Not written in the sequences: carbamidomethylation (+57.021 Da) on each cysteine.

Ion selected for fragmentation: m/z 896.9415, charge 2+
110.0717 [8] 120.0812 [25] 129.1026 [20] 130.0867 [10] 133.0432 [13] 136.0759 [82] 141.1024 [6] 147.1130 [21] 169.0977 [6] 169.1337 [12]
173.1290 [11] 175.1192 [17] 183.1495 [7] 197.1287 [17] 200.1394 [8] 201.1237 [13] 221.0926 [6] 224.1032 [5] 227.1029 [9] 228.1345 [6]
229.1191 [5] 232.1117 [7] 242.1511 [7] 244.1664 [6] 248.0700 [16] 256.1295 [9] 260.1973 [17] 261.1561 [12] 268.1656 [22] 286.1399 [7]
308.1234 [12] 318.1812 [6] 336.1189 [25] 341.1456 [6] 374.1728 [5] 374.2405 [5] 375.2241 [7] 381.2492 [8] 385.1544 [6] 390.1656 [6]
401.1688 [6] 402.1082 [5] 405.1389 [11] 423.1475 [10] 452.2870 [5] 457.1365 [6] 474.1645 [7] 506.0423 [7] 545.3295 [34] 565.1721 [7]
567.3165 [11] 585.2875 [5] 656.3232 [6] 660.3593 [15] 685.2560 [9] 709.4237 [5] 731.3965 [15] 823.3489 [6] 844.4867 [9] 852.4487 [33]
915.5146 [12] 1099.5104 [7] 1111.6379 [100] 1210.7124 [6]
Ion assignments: y1-H2O 129.1026 | y1-NH3 130.0867 | imm C(cam) 133.0432 | imm Y 136.0759 | y1 147.1130 | VP-CO internal 169.1337 | VP internal 197.1287 | LD-CO internal 201.1237 | GY internal 221.0926 | LD internal 229.1191 | SC internal 248.0700 | y2 260.1973 | PVA internal 268.1656 | DGL internal 286.1399 | a3 308.1234 | b3 336.1189 | y3 375.2241 | PVAL internal 381.2492 | DGLD internal 401.1688 | b4-H2O 405.1389 | b4 423.1475 | PVALA internal 452.2870 | y5 545.3295 | b5-H2O 565.1721 | PVALAD internal 567.3165 | y6 660.3593 | y7 731.3965 | y8 844.4867 | y9 915.5146 | y11 1111.6379 | y12 1210.7124
Rank 1: N(+0.98)GYSCVPVALADGLDIK
ID confidence: 0.98
Modified residues: deamidation on N1
Molecular formula: C78H125N19O27S
Monoisotopic mass: 1791.8713 Da
Protein match: Lysine-specific histone demethylase (LOC118276484, A0A9R0EDJ7)
Species: Spodoptera frugiperda
Neutral mass: 1791.868 Da
Residues whose order the peaks leave open: N1-Y3, P7-V8, G13-L14

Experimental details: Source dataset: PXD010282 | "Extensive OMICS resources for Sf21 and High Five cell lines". Species in the dataset: Spodoptera frugiperda and Trichoplusia ni. Conditions of this sample: strain: Sf21; material: cells; extract: tryptic peptides, high pH reversed-phase prefractionated; method: MaxQuant Andromeda peak list, HCD FTMS. Protease used: trypsin. Multiply charged fragments may be listed at their singly charged m/z, since the data were charge-deconvoluted.